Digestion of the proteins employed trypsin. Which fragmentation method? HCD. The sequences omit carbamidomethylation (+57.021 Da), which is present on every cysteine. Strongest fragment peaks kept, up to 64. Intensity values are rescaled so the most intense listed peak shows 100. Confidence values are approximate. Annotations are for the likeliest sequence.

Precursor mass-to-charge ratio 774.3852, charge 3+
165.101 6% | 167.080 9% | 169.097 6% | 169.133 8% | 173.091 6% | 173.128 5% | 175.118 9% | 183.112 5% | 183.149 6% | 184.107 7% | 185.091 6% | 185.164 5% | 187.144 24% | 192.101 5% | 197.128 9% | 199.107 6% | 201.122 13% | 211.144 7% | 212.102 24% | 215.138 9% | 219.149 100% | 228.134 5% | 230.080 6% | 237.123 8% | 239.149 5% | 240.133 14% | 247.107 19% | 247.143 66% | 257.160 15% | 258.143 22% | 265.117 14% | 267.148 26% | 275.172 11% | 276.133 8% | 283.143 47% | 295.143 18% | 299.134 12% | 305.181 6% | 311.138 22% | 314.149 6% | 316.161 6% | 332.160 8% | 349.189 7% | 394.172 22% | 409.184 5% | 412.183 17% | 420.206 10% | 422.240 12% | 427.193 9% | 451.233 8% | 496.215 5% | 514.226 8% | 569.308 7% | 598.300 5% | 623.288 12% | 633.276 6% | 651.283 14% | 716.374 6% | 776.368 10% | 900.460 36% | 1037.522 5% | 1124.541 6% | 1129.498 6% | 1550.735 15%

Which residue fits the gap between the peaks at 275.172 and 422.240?
Measured gap 147.068 versus residue mass 147.068: a match to phenylalanine (F).

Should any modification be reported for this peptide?
No, there is none to report.

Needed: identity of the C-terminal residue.
That is lysine (K).

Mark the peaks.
{"275.172": "y2", "422.240": "y3", "569.308": "y4", "716.374": "y5", "900.460": "y7", "1037.522": "y8", "1124.541": "y9", "1550.735": "y13", "247.143": "b2", "257.160": "y2-H2O", "258.143": "y2-NH3", "219.149": "a2", "299.134": "internal-PNS", "314.149": "internal-PSF-H2O", "332.160": "internal-PSF", "409.184": "internal-SHPS", "412.183": "internal-FYT", "427.193": "internal-PNSQ", "514.226": "internal-PNSQS", "651.283": "internal-PNSQSH"}

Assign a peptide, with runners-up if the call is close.
1. VFFYTLPNSQSHPSFFFQK (confident, 99%)

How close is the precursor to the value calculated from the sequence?
+0.9 ppm, based on a calculated m/z of 774.3845.